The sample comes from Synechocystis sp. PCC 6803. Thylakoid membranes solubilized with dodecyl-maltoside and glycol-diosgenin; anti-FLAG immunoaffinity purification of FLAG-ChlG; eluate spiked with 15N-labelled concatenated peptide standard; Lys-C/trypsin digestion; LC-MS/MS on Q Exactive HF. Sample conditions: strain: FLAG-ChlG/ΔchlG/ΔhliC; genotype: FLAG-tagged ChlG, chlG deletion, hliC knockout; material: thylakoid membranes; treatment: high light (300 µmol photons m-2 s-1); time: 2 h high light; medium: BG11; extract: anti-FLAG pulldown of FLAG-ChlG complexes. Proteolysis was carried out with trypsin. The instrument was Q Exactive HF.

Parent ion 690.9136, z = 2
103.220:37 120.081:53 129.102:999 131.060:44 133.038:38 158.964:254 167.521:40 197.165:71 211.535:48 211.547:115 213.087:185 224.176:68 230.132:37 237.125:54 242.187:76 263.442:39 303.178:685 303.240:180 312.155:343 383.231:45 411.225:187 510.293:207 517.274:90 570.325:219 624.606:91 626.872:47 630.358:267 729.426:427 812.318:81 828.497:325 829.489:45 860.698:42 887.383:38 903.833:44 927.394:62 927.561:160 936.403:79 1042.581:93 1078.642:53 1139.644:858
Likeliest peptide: KLPDVVVIVDQR (confidence 0.99)
Modifications: none
Formula: C62H109N17O18
Theoretical neutral mass: 1379.8136 Da
Matched intensity: 62%
Protein's organism: Synechocystis sp.
Observed mass: 1379.813 Da
Fragment matches:
213.087  int(PD)
224.176  b2-18
242.187  b2
303.178  y2
312.155  int(PDV)
411.225  int(PDVV)
510.293  int(PDVVV)
517.274  y4
570.325  y10^2+
626.872  y11^2+
630.358  y5
729.426  y6
828.497  y7
927.561  y8
1042.581  y9
1139.644  y10